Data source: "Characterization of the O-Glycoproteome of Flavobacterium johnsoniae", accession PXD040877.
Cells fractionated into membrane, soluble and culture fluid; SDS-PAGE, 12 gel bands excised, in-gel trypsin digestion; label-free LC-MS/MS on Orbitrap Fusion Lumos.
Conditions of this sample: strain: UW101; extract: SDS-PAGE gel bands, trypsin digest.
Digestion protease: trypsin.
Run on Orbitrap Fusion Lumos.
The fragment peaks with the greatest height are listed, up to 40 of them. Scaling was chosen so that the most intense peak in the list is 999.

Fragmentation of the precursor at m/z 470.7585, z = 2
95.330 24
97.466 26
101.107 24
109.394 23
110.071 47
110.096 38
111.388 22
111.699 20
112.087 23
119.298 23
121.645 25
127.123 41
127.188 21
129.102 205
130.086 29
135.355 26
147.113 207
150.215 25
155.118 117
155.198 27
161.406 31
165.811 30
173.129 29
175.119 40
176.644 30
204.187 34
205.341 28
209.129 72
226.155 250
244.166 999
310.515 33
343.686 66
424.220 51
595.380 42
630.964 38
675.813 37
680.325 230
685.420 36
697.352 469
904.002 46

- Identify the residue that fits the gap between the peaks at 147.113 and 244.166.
  Taking the difference yields 97.053, in agreement with proline (P), residue mass 97.053.

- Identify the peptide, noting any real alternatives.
  - [Delta:H(2)C(2)]-KANELDPK | 85%

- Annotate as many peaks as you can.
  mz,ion
244.166,y2
697.352,b6
226.155,b2
680.325,b6-NH3
147.113,y1
129.102,y1-H2O
155.118,b1
209.129,b2-NH3
127.123,a1
130.086,y1-NH3
101.107,imm K

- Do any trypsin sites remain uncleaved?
  Missed cleavages: 1; C-terminal to K1.

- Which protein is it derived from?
  Tetratricopeptide TPR_2 repeat protein (Fjoh_2585, A5FGQ1), residues 387 to 394.

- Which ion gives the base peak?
  What appears at m/z 244.166 is y2, namely the last 2 residues (PK), charge 1+.